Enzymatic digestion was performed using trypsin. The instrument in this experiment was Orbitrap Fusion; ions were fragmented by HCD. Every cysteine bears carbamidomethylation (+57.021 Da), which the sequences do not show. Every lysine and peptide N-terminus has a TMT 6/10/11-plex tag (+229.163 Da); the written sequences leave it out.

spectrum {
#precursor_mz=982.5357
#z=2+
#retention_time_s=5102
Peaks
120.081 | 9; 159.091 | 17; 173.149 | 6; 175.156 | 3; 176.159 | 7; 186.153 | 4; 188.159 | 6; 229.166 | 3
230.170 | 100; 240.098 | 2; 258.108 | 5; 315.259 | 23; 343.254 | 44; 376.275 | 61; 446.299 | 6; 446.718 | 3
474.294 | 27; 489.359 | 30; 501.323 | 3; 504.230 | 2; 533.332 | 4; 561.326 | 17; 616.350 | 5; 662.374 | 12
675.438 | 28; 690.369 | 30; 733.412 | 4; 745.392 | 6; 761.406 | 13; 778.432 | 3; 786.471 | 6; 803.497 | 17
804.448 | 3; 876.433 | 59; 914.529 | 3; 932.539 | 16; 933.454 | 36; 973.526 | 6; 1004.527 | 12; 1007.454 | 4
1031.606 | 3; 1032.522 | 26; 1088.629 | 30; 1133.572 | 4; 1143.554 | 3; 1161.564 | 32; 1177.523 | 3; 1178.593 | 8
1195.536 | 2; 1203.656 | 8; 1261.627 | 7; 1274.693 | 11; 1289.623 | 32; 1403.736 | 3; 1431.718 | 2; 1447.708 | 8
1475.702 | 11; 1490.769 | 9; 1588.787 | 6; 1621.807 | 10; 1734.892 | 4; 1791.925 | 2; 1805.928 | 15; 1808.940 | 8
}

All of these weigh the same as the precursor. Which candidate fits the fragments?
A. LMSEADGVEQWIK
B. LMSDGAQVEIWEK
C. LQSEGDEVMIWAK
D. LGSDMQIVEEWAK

Final answer: A, LMSEADGVEQWIK.

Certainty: 99%
Marked peaks:
* 159.09 = immonium W
* 230.17 = intact tag
* 240.10 = int. EQ-H2O
* 258.11 = int. EQ
* 315.26 = a1
* 343.25 = b1
* 376.28 = y1
* 446.30 = a2
* 474.29 = b2
* 489.36 = y2
* 533.33 = a3
* 561.33 = b3
* 662.37 = a4
* 675.44 = y3
* 690.37 = b4
* 733.41 = a5
* 761.41 = b5
* 786.47 = y4-NH3
* 803.50 = y4
* 876.43 = b6
* 914.53 = y5-H2O
* 932.54 = y5
* 933.45 = b7
* 973.53 = p-H2O^2
* 1004.53 = a8
* 1031.61 = y6
* 1032.52 = b8
* 1088.63 = y7
* 1133.57 = a9
* 1143.55 = b9-H2O
* 1161.56 = b9
* 1203.66 = y8
* 1261.63 = a10
* 1274.69 = y9
* 1289.62 = b10
* 1403.74 = y10
* 1447.71 = a11
* 1475.70 = b11
* 1490.77 = y11
* 1588.79 = b12
* 1621.81 = y12